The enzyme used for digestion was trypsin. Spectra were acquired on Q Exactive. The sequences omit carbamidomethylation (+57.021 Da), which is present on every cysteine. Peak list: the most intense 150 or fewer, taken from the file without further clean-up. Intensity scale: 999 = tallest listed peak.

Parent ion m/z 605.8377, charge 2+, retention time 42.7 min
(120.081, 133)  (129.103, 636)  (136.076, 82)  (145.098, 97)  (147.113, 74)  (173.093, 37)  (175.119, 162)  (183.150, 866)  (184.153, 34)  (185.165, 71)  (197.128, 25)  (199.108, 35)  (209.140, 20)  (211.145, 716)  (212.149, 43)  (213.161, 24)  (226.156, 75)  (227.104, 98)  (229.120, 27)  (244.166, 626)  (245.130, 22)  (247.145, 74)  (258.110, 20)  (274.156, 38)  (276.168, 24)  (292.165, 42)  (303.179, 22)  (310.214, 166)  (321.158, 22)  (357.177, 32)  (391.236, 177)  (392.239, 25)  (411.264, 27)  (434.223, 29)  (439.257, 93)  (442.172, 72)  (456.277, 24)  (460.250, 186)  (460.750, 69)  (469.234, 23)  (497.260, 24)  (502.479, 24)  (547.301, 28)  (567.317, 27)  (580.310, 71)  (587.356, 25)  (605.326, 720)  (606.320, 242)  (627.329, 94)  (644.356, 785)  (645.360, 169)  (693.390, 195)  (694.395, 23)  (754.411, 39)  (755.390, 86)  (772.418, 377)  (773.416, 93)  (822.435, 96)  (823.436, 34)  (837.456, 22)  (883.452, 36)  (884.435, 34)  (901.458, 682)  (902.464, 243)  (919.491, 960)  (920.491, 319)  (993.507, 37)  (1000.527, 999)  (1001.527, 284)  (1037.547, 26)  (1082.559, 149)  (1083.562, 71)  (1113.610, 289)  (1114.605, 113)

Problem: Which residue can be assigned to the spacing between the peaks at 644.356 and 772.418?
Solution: Observed 128.062, residue mass 128.059, matched to glutamine (Q).

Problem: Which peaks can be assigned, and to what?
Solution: 175.119 y1+, 303.179 y2+, 434.223 y3+, 547.301 y4+, 644.356 y5+, 772.418 y6+, 901.458 y7+, 1000.527 y8+, 1113.610 y9+, 211.145 b2+, 310.214 b3+, 439.257 b4+, 567.317 b5+, 627.329 y5-NH3+, 755.390 y6-NH3+, 883.452 y7-H2O+, 884.435 y7-NH3+, 183.150 a2+, 411.264 a4+, 185.165 internal LV-CO, 213.161 internal LV, 229.120 internal VE, 258.110 internal EQ, 357.177 internal VEQ, 184.153 a2+ isotope, 212.149 b2+ isotope, 645.360 y5+ isotope, 773.416 y6+ isotope, 902.464 y7+ isotope, 1001.527 y8+ isotope, 1114.605 y9+ isotope

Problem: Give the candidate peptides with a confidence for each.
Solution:
- PLVEQPLMQR (confidence 0.99)

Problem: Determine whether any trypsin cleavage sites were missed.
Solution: Zero.

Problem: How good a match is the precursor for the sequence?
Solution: Theoretical m/z 605.8343; mass error +5.7 ppm.

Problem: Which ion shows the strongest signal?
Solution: m/z 1000.527 is due to y8+, that is, the last 8 residues (VEQPLMQR), charge 1+.

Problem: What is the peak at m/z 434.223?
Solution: Identity of m/z 434.223: y3+ - the last 3 residues (MQR), charge 1+.